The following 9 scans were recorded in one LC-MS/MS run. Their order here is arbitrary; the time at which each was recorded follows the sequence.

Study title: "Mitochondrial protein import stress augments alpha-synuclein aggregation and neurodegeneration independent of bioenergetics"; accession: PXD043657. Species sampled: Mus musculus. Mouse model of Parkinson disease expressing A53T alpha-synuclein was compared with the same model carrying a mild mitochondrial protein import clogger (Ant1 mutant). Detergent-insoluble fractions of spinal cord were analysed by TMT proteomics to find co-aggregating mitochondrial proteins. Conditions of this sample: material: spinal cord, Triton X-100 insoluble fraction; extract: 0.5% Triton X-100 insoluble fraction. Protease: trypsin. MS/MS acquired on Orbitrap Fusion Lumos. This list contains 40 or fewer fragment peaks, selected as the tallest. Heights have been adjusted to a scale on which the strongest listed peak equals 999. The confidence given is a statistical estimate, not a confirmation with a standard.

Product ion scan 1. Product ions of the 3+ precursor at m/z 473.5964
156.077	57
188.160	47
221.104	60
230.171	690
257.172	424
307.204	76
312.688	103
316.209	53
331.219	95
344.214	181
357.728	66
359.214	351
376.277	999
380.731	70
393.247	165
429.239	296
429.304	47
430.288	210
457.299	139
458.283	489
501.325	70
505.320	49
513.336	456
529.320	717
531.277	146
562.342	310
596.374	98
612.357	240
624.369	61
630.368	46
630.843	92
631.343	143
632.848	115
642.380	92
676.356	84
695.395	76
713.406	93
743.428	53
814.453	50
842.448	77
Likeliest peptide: [+229.1629]-EVAM[+15.9949]TEHK[+229.1629], near certain, 99%
Explained peaks: 230.171 whole tag, 257.172 y2++, 312.688 y3-H2O++, 331.219 a1, 359.214 b1, 376.277 y1, 430.288 a2, 458.283 b2, 501.325 a3, 513.336 y2, 529.320 b3, 612.357 b4-CH4SO, 624.369 y3-H2O, 642.380 y3, 676.356 b4, 713.406 b5-CH4SO, 743.428 y4, 842.448 b6-CH4SO
RT: 30.3 min

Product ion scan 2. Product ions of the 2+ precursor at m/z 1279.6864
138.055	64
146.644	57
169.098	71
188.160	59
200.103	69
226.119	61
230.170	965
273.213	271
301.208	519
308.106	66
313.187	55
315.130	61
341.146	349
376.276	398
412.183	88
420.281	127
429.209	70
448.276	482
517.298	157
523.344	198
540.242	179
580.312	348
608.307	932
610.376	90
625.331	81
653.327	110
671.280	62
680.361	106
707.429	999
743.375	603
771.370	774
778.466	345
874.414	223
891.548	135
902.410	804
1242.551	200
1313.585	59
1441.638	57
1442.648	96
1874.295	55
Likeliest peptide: [+229.1629]-AFC[+57.0215]YMPAGDAQLLLAPSFK[+229.1629], near certain, 99%
Explained peaks: 169.098 PA internal, 200.103 AQ internal, 226.119 PAG internal, 230.170 whole tag, 273.213 a1, 301.208 b1, 308.106 FC[+57.0215] internal, 313.187 AQL internal, 315.130 DAQ internal, 341.146 PAGD internal, 376.276 y1, 412.183 PAGDA internal, 420.281 a2, 448.276 b2, 523.344 y2, 540.242 PAGDAQ internal, 580.312 a3, 608.307 b3, 610.376 y3, 707.429 y4, 743.375 a4, 771.370 b4, 778.466 y5, 874.414 a5, 891.548 y6, 902.410 b5, 1242.551 b9, 1313.585 b10, 1441.638 b11, 1442.648 b11 isotope
RT: 127.1 min

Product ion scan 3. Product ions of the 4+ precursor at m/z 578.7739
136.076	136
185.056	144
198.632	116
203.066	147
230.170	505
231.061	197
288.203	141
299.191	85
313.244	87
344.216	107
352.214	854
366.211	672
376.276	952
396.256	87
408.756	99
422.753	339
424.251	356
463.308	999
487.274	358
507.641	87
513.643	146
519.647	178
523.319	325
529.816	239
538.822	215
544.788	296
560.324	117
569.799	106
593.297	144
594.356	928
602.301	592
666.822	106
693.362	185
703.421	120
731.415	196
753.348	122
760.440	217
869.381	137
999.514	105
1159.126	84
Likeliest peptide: [+229.1629]-GHVAHLEDDEGDDDDSK[+229.1629], near certain, 99%
Explained peaks: 185.056 DS-H2O internal, 203.066 DS internal, 230.170 whole tag, 231.061 DD internal, 366.211 b5++, 376.276 y1, 396.256 a2, 422.753 b6++, 424.251 b2, 463.308 y2, 487.274 b7++, 523.319 b3, 544.788 b8++, 560.324 y3-H2O, 593.297 b9-H2O++, 594.356 b4, 602.301 b9++, 666.822 b10++, 693.362 y4, 703.421 a5, 731.415 b5
RT: 39.4 min

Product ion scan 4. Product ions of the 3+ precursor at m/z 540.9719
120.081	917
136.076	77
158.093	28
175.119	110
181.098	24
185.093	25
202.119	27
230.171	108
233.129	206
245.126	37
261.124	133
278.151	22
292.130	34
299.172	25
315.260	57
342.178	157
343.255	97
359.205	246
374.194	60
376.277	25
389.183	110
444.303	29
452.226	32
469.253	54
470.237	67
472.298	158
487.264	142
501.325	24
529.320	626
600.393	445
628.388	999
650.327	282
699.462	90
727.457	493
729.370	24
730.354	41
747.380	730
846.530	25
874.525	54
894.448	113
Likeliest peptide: [+229.1629]-LEGVVFPYQPSR, near certain, 99%
Explained peaks: 120.081 imm(F), 136.076 imm(Y), 158.093 y1-NH3, 175.119 y1, 185.093 PS internal, 230.171 whole tag, 233.129 PY-CO internal, 245.126 y2-NH3, 261.124 PY internal, 292.130 YQ internal, 315.260 a1, 342.178 y3-NH3, 343.255 b1, 359.205 y3, 374.194 y6++, 389.183 PYQ internal, 444.303 a2, 469.253 y4-H2O, 470.237 y4-NH3, 472.298 b2, 487.264 y4, 501.325 a3, 529.320 b3, 600.393 a4, 628.388 b4, 650.327 y5, 699.462 a5, 727.457 b5, 729.370 y6-H2O, 730.354 y6-NH3, 747.380 y6, 846.530 a6, 874.525 b6, 894.448 y7
RT: 101.3 min

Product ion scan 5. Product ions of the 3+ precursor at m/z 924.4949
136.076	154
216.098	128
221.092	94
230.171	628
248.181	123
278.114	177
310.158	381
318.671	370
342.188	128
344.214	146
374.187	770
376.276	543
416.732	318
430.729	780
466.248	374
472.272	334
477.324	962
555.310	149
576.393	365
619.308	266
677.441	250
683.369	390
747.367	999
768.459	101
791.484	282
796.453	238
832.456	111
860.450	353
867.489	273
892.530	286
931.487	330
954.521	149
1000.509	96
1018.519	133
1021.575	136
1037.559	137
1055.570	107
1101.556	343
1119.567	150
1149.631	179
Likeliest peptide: [+229.1629]-NQM[+15.9949]QIASTLLNYGAETNTVTK[+229.1629], near certain, 99%
Explained peaks: 136.076 imm(Y), 216.098 TN internal, 221.092 YG internal, 230.171 whole tag, 278.114 NY internal, 344.214 b1, 376.276 y1, 472.272 b2, 477.324 y2, 555.310 b3-CH4SO, 576.393 y3, 619.308 b3, 677.441 y4, 683.369 b4-CH4SO, 747.367 b4, 791.484 y5, 796.453 b5-CH4SO, 832.456 a5, 860.450 b5, 867.489 b6-CH4SO, 892.530 y6, 931.487 b6, 954.521 b7-CH4SO, 1000.509 b7-H2O, 1018.519 b7, 1021.575 y7, 1055.570 b8-CH4SO, 1101.556 b8-H2O, 1119.567 b8, 1149.631 y9
RT: 96.1 min

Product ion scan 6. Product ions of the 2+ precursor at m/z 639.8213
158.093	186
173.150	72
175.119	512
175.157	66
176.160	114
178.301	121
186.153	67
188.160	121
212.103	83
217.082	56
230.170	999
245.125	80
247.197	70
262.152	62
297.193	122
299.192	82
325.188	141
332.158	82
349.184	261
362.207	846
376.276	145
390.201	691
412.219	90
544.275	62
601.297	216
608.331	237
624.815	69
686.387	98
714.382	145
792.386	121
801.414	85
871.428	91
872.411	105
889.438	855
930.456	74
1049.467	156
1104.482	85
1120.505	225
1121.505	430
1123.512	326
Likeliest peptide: [+229.1629]-C[+57.0215]PGGLSESSR, near certain, 99%
Explained peaks: 158.093 y1-NH3, 175.119 y1, 212.103 PGG internal, 217.082 SE internal, 230.170 whole tag, 245.125 y2-NH3, 262.152 y2, 325.188 PGGL internal, 332.158 y3-NH3, 349.184 y3, 362.207 a1, 390.201 b1, 412.219 PGGLS internal, 544.275 b3, 601.297 b4, 686.387 a5, 714.382 b5, 792.386 y8, 801.414 b6, 871.428 y9-H2O, 872.411 y9-NH3, 889.438 y9, 930.456 b7
RT: 28.0 min

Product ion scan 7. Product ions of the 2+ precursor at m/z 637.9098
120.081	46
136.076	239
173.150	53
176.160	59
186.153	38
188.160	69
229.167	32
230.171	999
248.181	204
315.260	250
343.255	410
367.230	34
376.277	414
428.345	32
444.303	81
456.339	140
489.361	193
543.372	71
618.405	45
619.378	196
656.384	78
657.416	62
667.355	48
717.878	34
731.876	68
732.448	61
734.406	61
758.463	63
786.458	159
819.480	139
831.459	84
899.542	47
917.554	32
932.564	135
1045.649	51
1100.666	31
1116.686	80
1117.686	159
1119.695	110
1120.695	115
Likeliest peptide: [+229.1629]-LLSNELK[+229.1629], near certain, 99%
Explained peaks: 230.171 whole tag, 315.260 a1, 343.255 b1, 376.277 y1, 428.345 a2, 456.339 b2, 489.361 y2, 543.372 b3, 618.405 y3, 657.416 b4, 732.448 y4, 758.463 a5, 786.458 b5, 819.480 y5, 899.542 b6, 932.564 y6
RT: 85.9 min

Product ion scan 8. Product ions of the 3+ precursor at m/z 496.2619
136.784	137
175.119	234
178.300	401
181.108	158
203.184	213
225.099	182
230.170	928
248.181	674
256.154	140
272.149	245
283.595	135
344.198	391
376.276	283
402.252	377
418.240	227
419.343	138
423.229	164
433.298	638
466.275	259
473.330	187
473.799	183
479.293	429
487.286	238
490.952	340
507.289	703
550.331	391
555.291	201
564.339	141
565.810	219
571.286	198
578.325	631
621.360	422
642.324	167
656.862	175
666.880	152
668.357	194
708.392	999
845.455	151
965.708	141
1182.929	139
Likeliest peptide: [+229.1629]-M[+15.9949]GHAHSGMGK[+229.1629], near certain, 99%
Explained peaks: 230.170 whole tag, 376.276 y1, 423.229 y6++, 433.298 y2, 507.289 b3-CH4SO, 564.339 y3, 571.286 b3, 578.325 b4-CH4SO, 621.360 y4, 642.324 b4, 708.392 y5, 845.455 y6
RT: 13.9 min

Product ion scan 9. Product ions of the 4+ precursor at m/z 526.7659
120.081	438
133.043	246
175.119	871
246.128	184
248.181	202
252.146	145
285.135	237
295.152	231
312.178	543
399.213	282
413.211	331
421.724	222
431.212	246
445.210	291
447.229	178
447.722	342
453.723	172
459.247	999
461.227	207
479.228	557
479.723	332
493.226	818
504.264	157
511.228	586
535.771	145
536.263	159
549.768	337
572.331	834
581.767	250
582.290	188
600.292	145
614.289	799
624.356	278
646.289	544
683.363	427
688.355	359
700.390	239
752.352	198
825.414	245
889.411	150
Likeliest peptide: [+229.1629]-M[+15.9949]M[+15.9949]LDHC[+57.0215]LELQLFHR, near certain, 99%
Explained peaks: 120.081 imm(F), 133.043 imm(C(cam)), 175.119 y1, 285.135 FH internal, 295.152 y2-NH3, 312.178 y2, 445.210 b5++, 459.247 y3, 572.331 y4, 581.767 b7++, 646.289 b8++, 683.363 y5-NH3, 688.355 b4-CH4SO, 700.390 y5, 752.352 b4, 825.414 b5-CH4SO, 889.411 b5
RT: 92.4 min